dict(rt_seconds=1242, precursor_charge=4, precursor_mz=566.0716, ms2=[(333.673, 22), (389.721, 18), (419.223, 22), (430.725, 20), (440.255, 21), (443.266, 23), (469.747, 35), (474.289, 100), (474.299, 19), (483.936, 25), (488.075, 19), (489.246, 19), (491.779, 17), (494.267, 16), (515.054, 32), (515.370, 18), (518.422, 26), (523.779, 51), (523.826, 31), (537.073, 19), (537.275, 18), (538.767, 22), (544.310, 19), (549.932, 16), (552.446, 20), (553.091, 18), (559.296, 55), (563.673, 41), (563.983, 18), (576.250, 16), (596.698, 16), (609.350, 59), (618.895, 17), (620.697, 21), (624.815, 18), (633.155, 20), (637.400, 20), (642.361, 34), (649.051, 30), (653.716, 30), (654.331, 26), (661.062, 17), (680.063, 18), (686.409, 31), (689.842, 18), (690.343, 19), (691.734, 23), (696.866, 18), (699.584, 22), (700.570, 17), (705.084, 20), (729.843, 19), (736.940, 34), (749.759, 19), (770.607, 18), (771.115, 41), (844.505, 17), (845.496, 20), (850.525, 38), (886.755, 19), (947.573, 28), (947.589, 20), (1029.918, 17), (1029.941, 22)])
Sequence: STQSAVSKAGAGAVVPKLSHLPR
Estimated confidence: fairly confident
Runners-up: none in contention
Modified residues: none
Elemental formula: C98H169N31O30
Error: -3.5 ppm
Matched intensity: 25%
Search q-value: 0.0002
Organism: Mus musculus
Precursor neutral mass: 2260.257 Da
Order not fixed by the main ion series: S1-T2, S4-V6, S7-K8, G10-A11, G12-V14, K17-L18, S19-R23
Explained peaks: 430.725 b9++, 474.289 y8++, 523.826 y9++, 609.350 y5, 637.400 y12++, 649.051 y20+++, 691.734 y21+++, 736.940 y15++, 844.505 y17++, 850.525 y7, 947.573 y8

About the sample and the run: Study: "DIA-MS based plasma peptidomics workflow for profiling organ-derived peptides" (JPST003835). Species sampled: Mus musculus. Sample details: material: kidney; extract: endogenous peptide extract. The workflow contained no protease digestion step. Instrument: timsTOF HT.